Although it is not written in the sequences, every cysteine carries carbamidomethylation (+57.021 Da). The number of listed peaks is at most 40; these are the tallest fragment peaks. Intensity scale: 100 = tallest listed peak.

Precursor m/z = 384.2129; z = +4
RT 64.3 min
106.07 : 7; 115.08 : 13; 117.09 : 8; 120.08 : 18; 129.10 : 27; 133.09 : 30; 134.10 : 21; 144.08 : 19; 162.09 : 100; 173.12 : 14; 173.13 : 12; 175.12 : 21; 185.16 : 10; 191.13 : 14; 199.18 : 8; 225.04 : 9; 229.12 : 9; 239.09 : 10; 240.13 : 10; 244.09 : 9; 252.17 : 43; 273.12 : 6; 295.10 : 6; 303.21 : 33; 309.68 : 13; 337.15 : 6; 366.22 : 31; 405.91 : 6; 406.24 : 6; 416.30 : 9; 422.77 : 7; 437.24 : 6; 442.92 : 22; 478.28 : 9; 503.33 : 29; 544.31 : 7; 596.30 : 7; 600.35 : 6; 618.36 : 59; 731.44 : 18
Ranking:
1. (ac)-FEKDQIIDSLKR	0.99
PTMs: acetylation on the N-terminus; Monoisotopic mass: 1532.8199 Da; Mass error: +1.7 ppm; Bonds covered: 9 of 11; Protein: SCY1-like protein 2 (SCYL2, Q6P3W7); Location: 77-88; Observed mass: 1532.822 Da; Stretches of unproven order: F1-E2, D4-Q5
Explained peaks:
y1 +R 175.12
y2 +K 303.21
y3 +L 416.30
y4 +S 503.33
y4++ 252.17
y5 +D 618.36
y5++ 309.68
y6 +I 731.44
y6++ 366.22
y7++ +I 422.77
y9++ +DQ 544.31
y10+++ +K 405.91
y5-H2O 600.35
y8-NH3++ 478.28
b5-NH3++ 337.15
a1 162.09
internal ID 229.12
internal DQ 244.09
imm F 120.08
y10+++ 13C 406.24

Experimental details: Species sampled: Homo sapiens. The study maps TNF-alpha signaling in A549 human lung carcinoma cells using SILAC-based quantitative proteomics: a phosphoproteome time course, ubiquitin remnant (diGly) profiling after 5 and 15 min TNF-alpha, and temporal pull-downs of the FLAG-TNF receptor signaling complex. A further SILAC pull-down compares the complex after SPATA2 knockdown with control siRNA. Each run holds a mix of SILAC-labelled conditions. The sample: strain: A549; material: cells; treatment: TNF-alpha; extract: FLAG-TNF receptor complex pull-down, in-gel digestion; method: SILAC labelling; fraction: 4. The peptides result from digestion with trypsin. Ion dissociation was performed by HCD.